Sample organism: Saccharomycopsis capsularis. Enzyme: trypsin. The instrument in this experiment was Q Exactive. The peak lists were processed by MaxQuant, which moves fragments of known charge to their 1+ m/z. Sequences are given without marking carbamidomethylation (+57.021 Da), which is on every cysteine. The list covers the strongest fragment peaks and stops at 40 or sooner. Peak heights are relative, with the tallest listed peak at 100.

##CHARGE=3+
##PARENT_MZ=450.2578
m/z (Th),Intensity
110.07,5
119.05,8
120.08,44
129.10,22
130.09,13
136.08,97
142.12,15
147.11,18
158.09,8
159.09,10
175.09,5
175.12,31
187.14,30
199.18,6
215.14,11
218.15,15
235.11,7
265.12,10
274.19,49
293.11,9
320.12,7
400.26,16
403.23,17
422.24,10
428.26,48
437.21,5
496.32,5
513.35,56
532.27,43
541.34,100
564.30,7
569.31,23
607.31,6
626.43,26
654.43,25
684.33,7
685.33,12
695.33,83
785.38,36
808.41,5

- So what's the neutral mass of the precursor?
  It is 1347.752 Da, since (m/z − 1.00728) × 3 gives that value.

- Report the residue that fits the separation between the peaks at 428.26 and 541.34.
  Delta = 113.08; match: leucine or isoleucine (L/I) (residue mass 113.08).

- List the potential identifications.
  RISALIYEEVR
Posterior probability: 99%

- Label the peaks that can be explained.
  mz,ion
541.34,b5
136.08,imm. Y
695.33,y5
513.35,a5
274.19,y2
428.26,b4
532.27,y4
175.12,y1
626.43,a6
654.43,b6
403.23,y3
400.26,a4
265.12,int(YE-CO)
293.11,int(YE)
158.09,y1-NH3
808.41,y6